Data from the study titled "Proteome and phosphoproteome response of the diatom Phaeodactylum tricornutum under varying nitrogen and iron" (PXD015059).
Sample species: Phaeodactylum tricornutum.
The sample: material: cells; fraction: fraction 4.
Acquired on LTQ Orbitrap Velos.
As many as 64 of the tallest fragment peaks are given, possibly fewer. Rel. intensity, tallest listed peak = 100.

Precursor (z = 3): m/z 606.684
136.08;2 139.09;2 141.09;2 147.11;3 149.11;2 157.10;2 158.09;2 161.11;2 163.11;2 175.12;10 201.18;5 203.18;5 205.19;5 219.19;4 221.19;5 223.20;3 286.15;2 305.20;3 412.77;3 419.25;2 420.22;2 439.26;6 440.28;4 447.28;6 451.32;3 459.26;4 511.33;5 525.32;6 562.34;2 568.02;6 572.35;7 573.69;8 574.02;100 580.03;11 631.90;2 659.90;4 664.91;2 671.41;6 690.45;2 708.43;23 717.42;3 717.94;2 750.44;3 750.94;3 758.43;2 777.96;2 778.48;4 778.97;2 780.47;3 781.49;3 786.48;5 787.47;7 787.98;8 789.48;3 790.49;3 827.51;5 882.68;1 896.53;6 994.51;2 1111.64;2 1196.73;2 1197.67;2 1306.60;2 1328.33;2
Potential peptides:
  [+304.2054]-SK[+304.2054]S[+79.9663]GVVLGVQR (0.99)
PTMs: an iTRAQ 8-plex tag on the N-terminus, an iTRAQ 8-plex tag on K2 and phosphorylation on S3
Monoisotopic mass: 1817.0386 Da
Matched intensity: 48%
Precursor neutral mass: 1817.030 Da
Matched peaks:
internal GV	157.10
y(1)-NH3	158.09
y(1)	175.12
y(2)-NH3	286.15
b(2)^2	412.77
b(3)-H3PO4^2	447.28
y(4)	459.26
b(5)-H3PO4^2	525.32
y(5)	572.35
precursor-H3PO4^3	574.02
b(8)-H3PO4^2	659.90
y(10)-H3PO4^2	664.91
y(6)	671.41
b(9)^2	758.43
y(8)	827.51
y(9)-H3PO4	896.53
y(9)	994.51